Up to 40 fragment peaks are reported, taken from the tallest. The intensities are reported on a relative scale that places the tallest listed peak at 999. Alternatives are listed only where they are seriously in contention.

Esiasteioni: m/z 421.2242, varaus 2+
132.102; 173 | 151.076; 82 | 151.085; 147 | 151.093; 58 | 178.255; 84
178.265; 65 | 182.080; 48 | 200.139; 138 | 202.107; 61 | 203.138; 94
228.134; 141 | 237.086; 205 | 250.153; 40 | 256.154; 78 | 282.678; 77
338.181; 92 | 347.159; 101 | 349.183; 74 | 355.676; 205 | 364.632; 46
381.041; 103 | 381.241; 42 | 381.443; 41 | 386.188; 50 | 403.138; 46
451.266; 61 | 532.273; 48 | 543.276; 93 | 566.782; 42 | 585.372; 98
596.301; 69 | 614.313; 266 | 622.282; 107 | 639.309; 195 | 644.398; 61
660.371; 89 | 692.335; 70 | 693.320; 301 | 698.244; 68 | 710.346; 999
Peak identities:
- 132.102: y1
- 203.138: y2
- 543.276: y6
- 614.313: y7
- 228.134: b2
- 639.309: b7
- 710.346: b8
- 596.301: y7-H2O
- 338.181: b4-H2O
- 622.282: b7-NH3
- 692.335: b8-H2O
- 693.320: b8-NH3
- 200.139: a2
Peptide call: NIAGPDAAL (near certain, 99%)
Mods: none
Chemical formula: C36H60N10O13
Precursor mass error: -0.3 ppm
Intensity explained: 56%
Backbone bonds with an ion: 4 of 8
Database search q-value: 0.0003
Precursor neutral mass: 840.434 Da
Order not shown by the fragments: N1-I2, G4-A7

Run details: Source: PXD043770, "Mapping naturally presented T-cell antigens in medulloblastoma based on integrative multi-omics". The biological source of the sample is Homo sapiens. Recorded for this sample: material: brain tumor tissue; clinical group: medulloblastoma; extract: HLA class I immunoprecipitation (W6/32). Data were acquired on peptides that had not been treated with a protease. Acquisition details: instrument Orbitrap Fusion Lumos, fragmentation CID.